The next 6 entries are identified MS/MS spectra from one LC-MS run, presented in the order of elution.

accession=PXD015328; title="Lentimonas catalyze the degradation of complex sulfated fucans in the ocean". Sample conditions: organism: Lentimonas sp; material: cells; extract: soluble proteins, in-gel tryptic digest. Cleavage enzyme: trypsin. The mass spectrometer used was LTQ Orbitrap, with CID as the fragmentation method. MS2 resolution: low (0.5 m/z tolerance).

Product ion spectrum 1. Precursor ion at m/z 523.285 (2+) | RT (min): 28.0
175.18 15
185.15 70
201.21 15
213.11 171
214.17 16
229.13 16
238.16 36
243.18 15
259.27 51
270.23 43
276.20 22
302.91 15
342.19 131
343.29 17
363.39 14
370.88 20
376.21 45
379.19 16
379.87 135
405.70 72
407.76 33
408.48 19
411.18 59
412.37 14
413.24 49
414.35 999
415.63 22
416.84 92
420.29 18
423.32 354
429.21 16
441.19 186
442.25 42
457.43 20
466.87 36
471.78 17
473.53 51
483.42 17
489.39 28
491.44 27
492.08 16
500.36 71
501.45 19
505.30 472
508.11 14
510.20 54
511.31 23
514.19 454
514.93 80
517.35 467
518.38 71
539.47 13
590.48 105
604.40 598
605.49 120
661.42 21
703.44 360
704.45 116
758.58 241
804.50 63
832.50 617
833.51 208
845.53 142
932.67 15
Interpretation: VLEVSPGSTR selected as M+1
Estimated confidence: 90%
Lower-ranked matches: LSSPATLNSR (prob. 5%)
More than one sequence is compatible with the scan.
Formula: C44H77N13O16; Bond coverage: 8 of 9
Labelled peaks (best match): 832.50: y8 | 604.40: y6 | 517.35: y5 | 514.19: precursor-18^2 | 703.44: y7 | 423.32: b4-18 | 833.51: y8 isotope | 441.19: b4 | 213.11: b2 | 342.19: b3 | 605.49: y6 isotope | 704.45: y7 isotope | 416.84: y8^2 | 518.38: y5 isotope | 185.15: a2 | 473.53: y9^2 | 413.24: a4 | 442.25: b4 isotope | 407.76: y8-18^2 | 276.20: y2 | 420.29: y4 | 175.18: y1

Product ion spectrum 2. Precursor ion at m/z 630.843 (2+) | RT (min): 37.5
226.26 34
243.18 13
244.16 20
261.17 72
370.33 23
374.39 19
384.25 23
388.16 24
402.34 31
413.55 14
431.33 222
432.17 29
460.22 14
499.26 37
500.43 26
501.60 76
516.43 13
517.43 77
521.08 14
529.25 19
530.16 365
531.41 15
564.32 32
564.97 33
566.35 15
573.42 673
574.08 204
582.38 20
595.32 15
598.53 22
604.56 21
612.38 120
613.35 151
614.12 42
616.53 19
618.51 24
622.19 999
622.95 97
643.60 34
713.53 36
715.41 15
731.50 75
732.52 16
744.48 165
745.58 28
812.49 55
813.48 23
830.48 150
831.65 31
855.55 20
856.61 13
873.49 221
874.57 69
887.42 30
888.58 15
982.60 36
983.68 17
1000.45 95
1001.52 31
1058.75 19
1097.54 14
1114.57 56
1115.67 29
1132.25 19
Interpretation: DSGKETIVGLNK
Estimated confidence: 99%
Formula: C53H93N15O20; Bond coverage: 9 of 11
Labelled peaks: 622.19: precursor-18^2 | 573.42: y11^2 | 530.16: y5 or y10^2 | 431.33: y4 | 873.49: y8 | 744.48: y7 | 830.48: b8 | 1000.45: b10 | 517.43: b5 | 731.50: b7 | 261.17: y2 | 874.57: y8 isotope | 1114.57: b11 | 812.49: b8-18 | 499.26: b5-18 | 982.60: b10-18 | 713.53: b7-18 | 643.60: y6 | 831.65: b8 isotope | 887.42: b9 | 432.17: y4 isotope | 1115.67: b11 isotope | 745.58: y7 isotope | 388.16: b4 | 370.33: b4-18 | 244.16: y2-17 | 732.52: b7 isotope | 888.58: b9 isotope

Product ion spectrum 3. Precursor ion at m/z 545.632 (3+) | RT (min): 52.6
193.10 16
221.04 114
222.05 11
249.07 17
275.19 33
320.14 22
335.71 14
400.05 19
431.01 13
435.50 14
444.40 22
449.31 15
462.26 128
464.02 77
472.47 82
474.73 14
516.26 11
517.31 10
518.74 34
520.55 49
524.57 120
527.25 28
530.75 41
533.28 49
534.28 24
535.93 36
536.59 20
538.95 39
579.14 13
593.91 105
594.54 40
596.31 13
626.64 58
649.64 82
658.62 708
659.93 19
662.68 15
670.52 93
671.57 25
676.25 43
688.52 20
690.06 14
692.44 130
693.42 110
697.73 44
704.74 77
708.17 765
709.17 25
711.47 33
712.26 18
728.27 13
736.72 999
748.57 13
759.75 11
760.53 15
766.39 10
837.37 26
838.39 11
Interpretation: YGVQ(+0.98)M(+15.99)IGAKPEAIIK
Estimated confidence: 99%
Formula: C74H123N17O22S; Bond coverage: 9 of 14
Labelled peaks: 736.72: y14^2 | 708.17: y13^2 | 658.62: y12^2 | 692.44: b6-17 | 221.04: b2 | 593.91: y11^2 | 670.52: y6 | 472.47: y13^3 | 649.64: y12-18^2 | 464.02: y9^2 | 520.55: y10^2 | 837.37: b8 | 671.57: y6 isotope | 320.14: b3 | 444.40: y4 | 838.39: b8 isotope

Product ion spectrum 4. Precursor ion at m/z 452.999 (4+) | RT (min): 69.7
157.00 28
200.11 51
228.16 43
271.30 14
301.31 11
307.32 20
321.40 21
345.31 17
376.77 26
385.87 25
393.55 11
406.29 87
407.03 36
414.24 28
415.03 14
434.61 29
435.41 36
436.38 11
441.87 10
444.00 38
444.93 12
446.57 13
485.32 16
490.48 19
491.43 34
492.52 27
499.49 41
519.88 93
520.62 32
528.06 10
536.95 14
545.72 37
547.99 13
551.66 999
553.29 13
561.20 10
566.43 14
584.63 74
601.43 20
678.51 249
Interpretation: GVFHVTEGGLPIPNDKK selected as M+1
Estimated confidence: 90%
Formula: C82H130N22O24; Bond coverage: 6 of 16
Labelled peaks: 551.66: y15^3 | 519.88: y10^2 | 406.29: y7^2 | 499.49: b10^2 | 491.43: y9^2 | 414.24: b8^2 | 157.00: b2 | 385.87: b7^2 | 321.40: b6^2 | 601.43: y5

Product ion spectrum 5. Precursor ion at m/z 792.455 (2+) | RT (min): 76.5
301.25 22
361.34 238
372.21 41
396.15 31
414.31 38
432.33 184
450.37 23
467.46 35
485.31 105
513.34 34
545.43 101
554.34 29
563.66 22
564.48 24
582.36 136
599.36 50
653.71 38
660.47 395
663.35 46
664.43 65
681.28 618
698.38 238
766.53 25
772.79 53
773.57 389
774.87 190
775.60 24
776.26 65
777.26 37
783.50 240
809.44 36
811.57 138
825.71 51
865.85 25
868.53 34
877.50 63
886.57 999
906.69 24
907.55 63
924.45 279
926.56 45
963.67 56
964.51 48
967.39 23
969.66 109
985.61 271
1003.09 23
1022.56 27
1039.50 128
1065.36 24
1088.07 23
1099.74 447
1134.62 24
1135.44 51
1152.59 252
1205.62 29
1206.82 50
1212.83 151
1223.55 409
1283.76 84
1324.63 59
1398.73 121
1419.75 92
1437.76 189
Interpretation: GQN(+0.98)ALNVLLDIATLK
Estimated confidence: 90%
Lower-ranked matches: GQ(+0.98)NALNVLLDIATLK (prob. 5%)
Same sequence; the site is what is uncertain.
Formula: C70H122N18O23; Bond coverage: 13 of 14
Labelled peaks (best match): 886.57: y8 | 681.28: b7-17 | 1099.74: y10 | 1223.55: b12 | 660.47: y6 | 773.57: y7 | 924.45: b9 | 985.61: y9 | 1152.59: b11 | 783.50: precursor-18^2 | 698.38: b7 | 361.34: y3 | 1437.76: b14 | 432.33: y4 | 1212.83: y11 | 811.57: b8 | 582.36: b6-17 | 1039.50: b10 | 1398.73: y13 | 485.31: b5 | 545.43: y5 | 1419.75: b14-18 | 1283.76: y12 | 907.55: b9-17 | 1324.63: b13 | 599.36: b6 | 372.21: b4 | 414.31: y4-18 | 868.53: y8-18 | 1205.62: b12-18 | 1022.56: b10-17 | 1134.62: b11-18 | 906.69: b9-18 | 301.25: b3

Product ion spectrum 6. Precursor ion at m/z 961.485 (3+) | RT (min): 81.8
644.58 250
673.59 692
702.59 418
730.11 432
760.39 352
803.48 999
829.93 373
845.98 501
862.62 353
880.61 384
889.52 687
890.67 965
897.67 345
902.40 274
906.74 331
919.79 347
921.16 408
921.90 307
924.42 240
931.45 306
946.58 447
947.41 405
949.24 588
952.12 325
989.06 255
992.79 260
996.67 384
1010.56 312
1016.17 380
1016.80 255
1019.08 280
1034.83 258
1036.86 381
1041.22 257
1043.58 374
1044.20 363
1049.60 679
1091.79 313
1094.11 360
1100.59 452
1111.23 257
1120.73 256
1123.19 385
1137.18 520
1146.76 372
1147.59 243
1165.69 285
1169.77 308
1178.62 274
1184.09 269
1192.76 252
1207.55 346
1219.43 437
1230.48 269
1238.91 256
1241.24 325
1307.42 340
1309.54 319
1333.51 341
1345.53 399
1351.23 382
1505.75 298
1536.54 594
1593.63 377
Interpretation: VVATGYADLGFDVDIGPLFQTPEETAR selected as M+1
Estimated confidence: 90%
Formula: C130H197N31O43; Bond coverage: 8 of 26
Labelled peaks: 803.48: y7 | 1536.54: b15 | 845.98: b17^2 | 730.11: y13^2 | 1345.53: y12 | 996.67: y18^2 | 1593.63: b16 | 931.45: y8 | 902.40: b18^2